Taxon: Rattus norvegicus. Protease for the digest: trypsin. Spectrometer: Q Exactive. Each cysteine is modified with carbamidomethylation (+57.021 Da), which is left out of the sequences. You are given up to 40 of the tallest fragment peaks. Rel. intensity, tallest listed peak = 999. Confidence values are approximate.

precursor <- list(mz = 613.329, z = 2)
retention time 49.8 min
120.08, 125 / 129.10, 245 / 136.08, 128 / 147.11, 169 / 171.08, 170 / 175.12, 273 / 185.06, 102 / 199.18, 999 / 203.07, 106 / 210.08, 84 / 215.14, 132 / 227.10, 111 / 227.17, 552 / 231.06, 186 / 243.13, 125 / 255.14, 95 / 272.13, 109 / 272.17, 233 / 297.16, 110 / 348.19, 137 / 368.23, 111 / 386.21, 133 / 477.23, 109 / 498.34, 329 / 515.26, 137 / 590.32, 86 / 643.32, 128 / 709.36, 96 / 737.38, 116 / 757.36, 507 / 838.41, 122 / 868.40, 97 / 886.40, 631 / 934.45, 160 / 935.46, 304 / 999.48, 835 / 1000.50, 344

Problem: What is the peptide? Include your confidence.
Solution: LIIENQENPR
Probability: 99%

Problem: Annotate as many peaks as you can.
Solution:
175.12	y1
272.17	y2
386.21	y3
515.26	y4
643.32	y5
757.36	y6
886.40	y7
999.48	y8
227.17	b2
255.14	y2-NH3
868.40	y7-H2O
199.18	a2
215.14	int. IE-CO
243.13	int. IE

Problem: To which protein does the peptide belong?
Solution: LYR motif containing 4 (Lyrm4, D3ZYM7), residues 81 to 90.

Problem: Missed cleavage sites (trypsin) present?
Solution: It has none.

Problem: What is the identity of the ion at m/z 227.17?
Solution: That peak, m/z 227.17, is b2: the first 2 residues (LI), charge 1+.

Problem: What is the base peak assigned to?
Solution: The signal at m/z 199.18 is annotated a2: the first 2 residues (LI), charge 1+, minus CO.